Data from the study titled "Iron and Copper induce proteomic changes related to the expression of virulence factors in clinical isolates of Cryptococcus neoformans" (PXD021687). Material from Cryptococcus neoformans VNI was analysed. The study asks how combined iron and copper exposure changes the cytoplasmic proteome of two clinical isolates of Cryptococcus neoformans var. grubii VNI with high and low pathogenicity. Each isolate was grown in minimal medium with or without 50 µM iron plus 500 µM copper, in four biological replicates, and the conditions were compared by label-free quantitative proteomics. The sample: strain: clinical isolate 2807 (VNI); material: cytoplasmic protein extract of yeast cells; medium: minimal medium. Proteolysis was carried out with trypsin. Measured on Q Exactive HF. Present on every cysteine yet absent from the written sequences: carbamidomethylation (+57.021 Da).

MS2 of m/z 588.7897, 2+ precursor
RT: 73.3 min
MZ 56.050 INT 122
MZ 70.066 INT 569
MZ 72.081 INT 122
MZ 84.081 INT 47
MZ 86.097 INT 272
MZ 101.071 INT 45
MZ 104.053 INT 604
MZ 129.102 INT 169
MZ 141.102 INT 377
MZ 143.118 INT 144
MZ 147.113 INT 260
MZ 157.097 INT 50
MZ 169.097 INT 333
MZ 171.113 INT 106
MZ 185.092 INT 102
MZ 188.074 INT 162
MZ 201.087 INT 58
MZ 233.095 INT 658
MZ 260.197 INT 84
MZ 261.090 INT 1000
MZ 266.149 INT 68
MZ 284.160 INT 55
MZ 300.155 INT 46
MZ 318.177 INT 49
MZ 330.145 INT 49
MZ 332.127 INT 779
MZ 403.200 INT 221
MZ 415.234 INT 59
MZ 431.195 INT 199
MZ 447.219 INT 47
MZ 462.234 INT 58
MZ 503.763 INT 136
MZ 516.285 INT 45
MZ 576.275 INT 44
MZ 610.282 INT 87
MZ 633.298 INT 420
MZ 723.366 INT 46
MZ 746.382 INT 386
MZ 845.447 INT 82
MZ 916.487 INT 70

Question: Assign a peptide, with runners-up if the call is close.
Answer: MEAVLGNWEK (0.99)

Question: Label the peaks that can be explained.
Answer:
147.113  y1
462.234  y3
576.275  y4
633.298  y5
746.382  y6
845.447  y7
916.487  y8
261.090  b2
332.127  b3
431.195  b4
129.102  y1-H2O
233.095  a2
403.200  a4
143.118  int. AV-CO
171.113  int. AV
201.087  int. EA
300.155  int. EAV
72.081  immonium V
84.081  immonium K-NH3
86.097  immonium L/I
104.053  immonium M

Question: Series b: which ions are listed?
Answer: b2, b3 and b4.

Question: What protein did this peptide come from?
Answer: Fatty acid synthase subunit beta, fungi type (CNAG_02099, J9VVH4), residues 2067 to 2076.